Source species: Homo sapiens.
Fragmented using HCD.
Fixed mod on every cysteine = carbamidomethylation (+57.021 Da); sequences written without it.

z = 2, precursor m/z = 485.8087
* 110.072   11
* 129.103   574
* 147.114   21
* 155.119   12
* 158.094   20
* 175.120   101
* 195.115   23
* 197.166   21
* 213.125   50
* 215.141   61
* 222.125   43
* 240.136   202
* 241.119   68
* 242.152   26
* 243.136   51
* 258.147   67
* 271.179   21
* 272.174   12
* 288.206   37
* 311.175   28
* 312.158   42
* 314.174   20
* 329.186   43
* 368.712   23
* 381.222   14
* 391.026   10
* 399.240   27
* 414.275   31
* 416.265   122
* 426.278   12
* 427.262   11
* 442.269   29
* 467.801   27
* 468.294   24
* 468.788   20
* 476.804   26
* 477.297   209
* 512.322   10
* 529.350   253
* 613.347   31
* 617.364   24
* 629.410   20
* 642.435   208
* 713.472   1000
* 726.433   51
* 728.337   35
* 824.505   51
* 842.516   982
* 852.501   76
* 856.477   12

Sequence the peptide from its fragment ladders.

The neutral mass of the precursor (m/z 485.8087, 2+) is 969.603 Da.

Start at 19.018 (water plus a proton) and follow the y series from the C-terminus:
y1 175.120: +156.102 = R
y2 288.206: +113.086 = L/I
y3 416.265: +128.059 = Q
y4 529.350: +113.085 = L/I
y5 642.435: +113.085 = L/I
y6 713.472: +71.037 = A
y7 842.516: +129.044 = E
The gap from the last y ion to the whole peptide (MH+) is 128.09, which corresponds to K

b ladder as read from the N-terminus, with a proton (1.007) as the base:
b2 258.147: +257.140 = a gap consistent with E + K, or R + T
b3 329.186: +71.039 = A
b4 442.269: +113.083 = L/I

Answer: the peptide is KEALIQLR, with calculated mass 969.597 Da. The masses do not tell L from I, so that choice is not read from the ladders.

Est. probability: 0.99
Fragment ions: 158.094 y1-NH3, 175.120 y1, 213.125 b4-NH3++, 240.136 b2-H2O, 241.119 b2-NH3, 242.152 internal IQ, 258.147 b2, 271.179 y2-NH3, 288.206 y2, 311.175 b3-H2O, 312.158 b3-NH3, 314.174 internal EAL, 329.186 b3, 399.240 y3-NH3, 414.275 a4, 416.265 y3, 426.278 internal ALIQ, 442.269 b4, 476.804 p-H2O++, 477.297 p-NH3++, 512.322 y4-NH3, 529.350 y4, 642.435 y5, 713.472 y6, 824.505 y7-H2O, 842.516 y7